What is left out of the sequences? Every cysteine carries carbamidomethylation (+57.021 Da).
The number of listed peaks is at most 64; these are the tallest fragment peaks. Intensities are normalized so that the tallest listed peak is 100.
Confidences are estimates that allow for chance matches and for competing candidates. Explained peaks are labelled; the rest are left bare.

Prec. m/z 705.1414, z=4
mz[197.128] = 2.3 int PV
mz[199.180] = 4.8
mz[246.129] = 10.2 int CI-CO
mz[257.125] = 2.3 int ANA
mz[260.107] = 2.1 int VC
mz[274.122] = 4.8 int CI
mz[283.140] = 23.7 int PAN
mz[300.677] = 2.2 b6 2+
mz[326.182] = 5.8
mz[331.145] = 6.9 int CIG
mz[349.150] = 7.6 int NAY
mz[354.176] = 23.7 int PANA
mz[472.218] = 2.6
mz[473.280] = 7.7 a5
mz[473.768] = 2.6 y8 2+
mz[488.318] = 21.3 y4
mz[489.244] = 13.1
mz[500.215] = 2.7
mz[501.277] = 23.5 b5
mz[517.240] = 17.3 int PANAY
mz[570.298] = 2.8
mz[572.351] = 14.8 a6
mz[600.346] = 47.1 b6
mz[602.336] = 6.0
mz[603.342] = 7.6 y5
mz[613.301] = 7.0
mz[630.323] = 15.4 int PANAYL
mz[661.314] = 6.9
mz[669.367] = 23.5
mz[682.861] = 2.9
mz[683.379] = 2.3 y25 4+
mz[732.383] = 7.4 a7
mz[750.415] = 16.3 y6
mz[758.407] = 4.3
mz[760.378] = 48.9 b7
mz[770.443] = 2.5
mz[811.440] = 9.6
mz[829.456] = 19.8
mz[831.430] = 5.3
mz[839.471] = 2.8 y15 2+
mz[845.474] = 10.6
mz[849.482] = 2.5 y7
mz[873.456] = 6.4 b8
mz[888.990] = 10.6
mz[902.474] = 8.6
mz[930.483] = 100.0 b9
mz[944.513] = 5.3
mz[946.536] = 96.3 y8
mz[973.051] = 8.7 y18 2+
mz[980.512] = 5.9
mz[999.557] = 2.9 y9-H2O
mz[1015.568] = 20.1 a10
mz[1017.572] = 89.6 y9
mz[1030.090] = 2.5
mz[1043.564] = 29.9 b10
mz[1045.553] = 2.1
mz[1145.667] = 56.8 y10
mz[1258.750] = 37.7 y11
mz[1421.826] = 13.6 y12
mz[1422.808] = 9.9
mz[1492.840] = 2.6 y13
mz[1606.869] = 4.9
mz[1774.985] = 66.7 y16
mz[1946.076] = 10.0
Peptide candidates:
#1 SRGTVVCIGLPANAYLKAPVFDTVIR, 0.99
Modified residues: only the fixed ones; Chemical formula: C127H209N35O35S; Theoretical neutral mass: 2816.5371 Da; Precursor mass error: -0.2 ppm; Bond coverage: 18 of 25; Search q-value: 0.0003; From protein: alcohol dehydrogenase (BJF96_g4110, A0A2J8CIU0); Protein positions: 266-291; Species: Verticillium dahliae; Residues the ladder does not order: R2-V5, A12-N13, T23-R26

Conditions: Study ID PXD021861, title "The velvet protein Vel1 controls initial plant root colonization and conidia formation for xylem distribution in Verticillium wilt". Organism: Verticillium dahliae JR2. Experimental condition: strain: JR2; material: mycelium; medium: potato dextrose medium; time: 72 h growth; extract: GFP-Trap affinity pull-down. Proteins were subjected to digestion with trypsin. Spectrometer: Q Exactive HF. These are deconvoluted peaks, so an ion of higher charge, the precursor included, can appear at its 1+ m/z.